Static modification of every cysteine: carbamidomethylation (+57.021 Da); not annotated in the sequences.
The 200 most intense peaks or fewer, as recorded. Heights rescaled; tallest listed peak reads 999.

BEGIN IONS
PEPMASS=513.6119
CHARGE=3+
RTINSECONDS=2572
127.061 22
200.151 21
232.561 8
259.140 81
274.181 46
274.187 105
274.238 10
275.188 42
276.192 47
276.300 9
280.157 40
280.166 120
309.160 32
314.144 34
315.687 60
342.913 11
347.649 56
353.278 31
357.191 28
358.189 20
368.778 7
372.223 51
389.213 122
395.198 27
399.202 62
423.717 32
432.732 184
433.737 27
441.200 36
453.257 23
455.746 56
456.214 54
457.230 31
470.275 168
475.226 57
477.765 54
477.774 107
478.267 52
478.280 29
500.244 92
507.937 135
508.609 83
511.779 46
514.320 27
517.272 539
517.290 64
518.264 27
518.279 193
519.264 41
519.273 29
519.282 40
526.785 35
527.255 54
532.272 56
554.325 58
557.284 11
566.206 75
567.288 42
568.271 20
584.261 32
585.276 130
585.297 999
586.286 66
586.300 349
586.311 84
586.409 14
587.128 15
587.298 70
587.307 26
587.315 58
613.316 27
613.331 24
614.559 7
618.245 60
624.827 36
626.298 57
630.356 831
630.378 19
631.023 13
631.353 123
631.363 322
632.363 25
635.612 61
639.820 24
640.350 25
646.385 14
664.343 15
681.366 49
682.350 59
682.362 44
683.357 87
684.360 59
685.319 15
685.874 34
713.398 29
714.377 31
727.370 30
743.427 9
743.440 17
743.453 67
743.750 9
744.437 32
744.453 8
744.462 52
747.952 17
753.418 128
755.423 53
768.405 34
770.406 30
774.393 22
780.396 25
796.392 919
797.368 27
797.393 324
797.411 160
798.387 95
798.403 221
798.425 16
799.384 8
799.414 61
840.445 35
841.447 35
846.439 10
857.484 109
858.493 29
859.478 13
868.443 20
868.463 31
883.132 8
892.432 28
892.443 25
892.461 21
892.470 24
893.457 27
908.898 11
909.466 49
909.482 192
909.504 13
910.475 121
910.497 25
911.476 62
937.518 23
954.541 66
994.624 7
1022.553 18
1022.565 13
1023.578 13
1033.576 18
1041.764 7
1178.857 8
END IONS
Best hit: RAEIDPNILQDVR, 0.99
PTMs: none; Elemental formula: C65H111N21O22; Error: -4.8 ppm; Share of listed intensity explained: 57%; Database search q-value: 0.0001; Protein's organism: Candidatus Lokiarchaeum; Precursor neutral mass: 1537.814 Da
Marked peaks: [(200.15, "a2"), (259.14, "y4^2+"), (274.19, "y2"), (275.19, "y2 iso1"), (315.69, "y5^2+"), (357.19, "b3"), (372.22, "y6^2+"), (389.21, "y3"), (470.28, "b4"), (477.77, "y8^2+"), (478.28, "y8^2+ iso1"), (500.24, "y4-NH3"), (507.94, "prec-NH3^3+"), (511.78, "b9^2+"), (517.27, "y4"), (518.28, "y4 iso1"), (519.28, "y4 iso2"), (567.29, "b5-H2O"), (568.27, "b5-NH3"), (585.30, "b5"), (586.30, "b5 iso1"), (613.33, "y5-NH3"), (630.36, "y5"), (664.34, "b6-H2O"), (682.35, "b6"), (683.36, "y12-NH3^2+"), (743.44, "y6"), (796.39, "b7"), (797.39, "b7 iso1"), (798.40, "b7 iso2"), (840.45, "y7-NH3"), (841.45, "y7-NH3 iso1"), (857.48, "y7"), (858.49, "y7 iso1"), (892.46, "b8-NH3"), (909.48, "b8"), (937.52, "y8-NH3"), (954.54, "y8"), (1022.55, "b9")]

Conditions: The sample was prepared from Candidatus Lokiarchaeum ossiferum. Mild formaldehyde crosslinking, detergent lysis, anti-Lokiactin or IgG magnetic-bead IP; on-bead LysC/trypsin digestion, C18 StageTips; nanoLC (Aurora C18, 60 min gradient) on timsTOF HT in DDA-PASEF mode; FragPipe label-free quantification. Conditions of this sample: material: formaldehyde-crosslinked cell lysate; treatment: anti-Lokiactin antibody pull-down; extract: immunoprecipitation, on-bead digest. The digesting enzyme was trypsin. What were the spectra measured on? timsTOF HT.